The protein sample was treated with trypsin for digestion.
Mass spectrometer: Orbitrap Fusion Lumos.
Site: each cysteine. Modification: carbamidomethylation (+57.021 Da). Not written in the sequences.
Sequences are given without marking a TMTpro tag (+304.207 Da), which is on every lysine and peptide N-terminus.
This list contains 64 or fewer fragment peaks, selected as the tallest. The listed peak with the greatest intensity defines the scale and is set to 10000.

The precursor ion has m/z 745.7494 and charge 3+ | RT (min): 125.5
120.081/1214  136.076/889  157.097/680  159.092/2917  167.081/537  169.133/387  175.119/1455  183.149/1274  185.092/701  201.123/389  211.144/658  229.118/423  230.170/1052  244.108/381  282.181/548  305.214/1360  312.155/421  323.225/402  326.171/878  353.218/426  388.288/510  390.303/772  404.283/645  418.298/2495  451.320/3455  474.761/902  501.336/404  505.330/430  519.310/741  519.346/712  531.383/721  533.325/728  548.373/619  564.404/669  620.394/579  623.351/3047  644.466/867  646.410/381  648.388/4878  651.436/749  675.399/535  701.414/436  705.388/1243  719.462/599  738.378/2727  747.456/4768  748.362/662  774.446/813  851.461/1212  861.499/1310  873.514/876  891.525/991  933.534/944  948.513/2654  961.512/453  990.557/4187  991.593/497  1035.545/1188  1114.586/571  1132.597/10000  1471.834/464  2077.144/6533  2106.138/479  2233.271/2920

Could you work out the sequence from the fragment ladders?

From precursor m/z 745.7494 and charge 3+, the neutral mass comes to 2234.226 Da.

In the y series, reading runs from the C-terminus and begins at water plus a proton (19.018):
y1 175.119: +156.101 = R
y(n) 623.351: +448.232 = an open gap
y(n) 738.378: +115.027 = D
y(n) 851.461: +113.083 = L/I
y(n) 948.513: +97.052 = P
y(n) 1035.545: +87.032 = S
y(n) 1132.597: +97.052 = P
From the final y ion to the full peptide (MH+): 1102.64 = an open gap

Series: b; read from: N-terminus; start: a proton (1.007):
b1 418.298: +417.291 = L/I with the terminal +304.21
b2 519.346: +101.048 = T
b3 648.388: +129.042 = E
b4 747.456: +99.068 = V
b5 933.534: +186.078 = W
b6 990.557: +57.023 = G

Given the precursor mass, the b ion at 990.557 and the y ion at 1132.597 break bonds that are 113.09 apart: L/I

These steps get as far as LTEVWGLPSPLD(448.232 Da)R, leaving the gaps open. Read L as L or I.

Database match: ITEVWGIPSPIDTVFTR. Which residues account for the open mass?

The gap of 448.232 is TVFT, calculated 448.232.
The peptide's calculated mass is 2234.227 Da.

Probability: 99%
Assignments: y(10) at 1132.597, b(3) at 648.388, b(4) at 747.456, b(6) at 990.557, y(5) at 623.351, imm W at 159.092, y(6) at 738.378, y(8) at 948.513, b(1) at 418.298, y(1) at 175.119, tag ion at 305.214, IP-CO internal at 183.149, imm F at 120.081, y(7) at 851.461, y(9) at 1035.545, b(5) at 933.534, y(8) 2+ at 474.761, PID internal at 326.171, a(1) at 390.303, b(2) at 519.346, PS internal at 185.092, PS-CO internal at 157.097, IP internal at 211.144, a(4) at 719.462, a(3) at 620.394, y(10)-H2O at 1114.586, PS-H2O internal at 167.081, EV internal at 229.118, b(2)-H2O at 501.336, TV internal at 201.123, WG internal at 244.108